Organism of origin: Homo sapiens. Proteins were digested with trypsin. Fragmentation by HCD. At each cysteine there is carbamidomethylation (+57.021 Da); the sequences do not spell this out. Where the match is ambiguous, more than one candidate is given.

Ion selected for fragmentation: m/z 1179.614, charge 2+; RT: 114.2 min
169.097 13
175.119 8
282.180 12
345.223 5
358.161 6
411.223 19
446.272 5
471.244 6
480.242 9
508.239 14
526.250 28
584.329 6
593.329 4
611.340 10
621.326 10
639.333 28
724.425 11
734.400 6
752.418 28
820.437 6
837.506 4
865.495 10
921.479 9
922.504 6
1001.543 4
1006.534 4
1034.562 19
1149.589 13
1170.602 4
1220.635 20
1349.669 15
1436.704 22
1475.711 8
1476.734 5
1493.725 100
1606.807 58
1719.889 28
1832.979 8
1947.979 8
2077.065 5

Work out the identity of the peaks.
  169.10 b2+
  175.12 y1+
  282.18 b3+
  345.22 y3+
  358.16 int(LED)
  411.22 b4+
  446.27 y4+
  471.24 int(LEDL)
  508.24 b5-H2O+
  526.25 b5+
  611.34 a6+
  621.33 b6-H2O+
  639.33 b6+
  724.43 a7+
  734.40 b7-H2O+
  752.42 b7+
  820.44 y7+
  837.51 a8+
  865.50 b8+
  921.48 y8+
  1034.56 y9+
  1149.59 y10+
  1170.60 p-H2O++
  1220.64 y11+
  1349.67 y12+
  1436.70 y13+
  1475.71 y14-H2O+
  1493.73 y14+
  1606.81 y15+
  1719.89 y16+
  1832.98 y17+

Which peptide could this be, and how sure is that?
- PALEDLLLGSEAN(+0.98)LTCTLTGLR - 0.98

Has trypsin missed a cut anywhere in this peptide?
The peptide contains none.

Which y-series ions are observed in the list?
y1, y3, y4, y7, y8, y9, y10, y11, y12, y13, y14, y15, y16 and y17.

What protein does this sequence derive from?
Immunoglobulin alpha-2 heavy chain (P0DOX2), residues 234 to 255 (other genes whose proteins hold it: 2).